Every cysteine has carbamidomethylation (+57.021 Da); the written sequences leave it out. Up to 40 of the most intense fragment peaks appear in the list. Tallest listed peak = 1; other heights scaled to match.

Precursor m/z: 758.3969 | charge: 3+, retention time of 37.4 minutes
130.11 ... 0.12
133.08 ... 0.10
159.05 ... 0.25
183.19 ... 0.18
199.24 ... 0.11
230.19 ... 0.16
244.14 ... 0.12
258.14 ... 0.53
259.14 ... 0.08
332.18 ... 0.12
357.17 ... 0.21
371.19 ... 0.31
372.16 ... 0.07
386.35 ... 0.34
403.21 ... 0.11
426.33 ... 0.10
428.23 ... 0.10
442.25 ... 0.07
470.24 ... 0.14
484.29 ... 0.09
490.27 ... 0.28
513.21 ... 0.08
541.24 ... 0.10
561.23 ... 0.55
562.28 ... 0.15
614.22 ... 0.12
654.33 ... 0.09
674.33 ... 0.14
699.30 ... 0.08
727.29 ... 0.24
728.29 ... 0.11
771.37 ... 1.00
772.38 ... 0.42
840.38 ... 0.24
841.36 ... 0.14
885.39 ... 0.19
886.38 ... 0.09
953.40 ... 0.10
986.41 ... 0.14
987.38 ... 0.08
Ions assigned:
| m/z | ion |
|---|---|
| 332.18 | y3+ |
| 403.21 | y4+ |
| 490.27 | y5+ |
| 561.23 | y6+ |
| 674.33 | y7+ |
| 771.37 | y8+ |
| 386.35 | y8++ |
| 885.39 | y9+ |
| 986.41 | y10+ |
| 258.14 | b2+ |
| 371.19 | b3+ |
| 484.29 | b4+ |
| 541.24 | b5+ |
| 727.29 | b6+ |
| 840.38 | b7+ |
| 953.40 | b8+ |
| 513.21 | a5+ |
| 699.30 | a6+ |
| 159.05 | imm(W) |
| 372.16 | b3+ isotope |
| 562.28 | y6+ isotope |
| 728.29 | b6+ isotope |
| 772.38 | y8+ isotope |
| 841.36 | b7+ isotope |
| 886.38 | y9+ isotope |
| 987.38 | y10+ isotope |
Call: WAIIGWLISSCTNPIASANAK (very high)
PTMs: only the fixed ones
Elemental formula: C103H161N27O29S
Theoretical neutral mass: 2272.1674 Da
Precursor error: +0.6 ppm
Share of listed intensity explained: 78%
Bond coverage: 15 of 20
Source protein: Integrator complex subunit 3 (IntS3, Q7PLS8)
Protein's organism: Drosophila melanogaster
Order not fixed by the main ion series: W1-A2, S9-C11, N19-K21

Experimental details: Species in the dataset: Drosophila melanogaster and Homo sapiens. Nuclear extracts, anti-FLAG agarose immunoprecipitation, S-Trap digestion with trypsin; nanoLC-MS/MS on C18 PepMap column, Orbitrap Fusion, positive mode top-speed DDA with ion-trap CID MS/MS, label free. The digest was prepared with trypsin. Recorded on Orbitrap Fusion. Fragment m/z values are accurate only to about 0.5.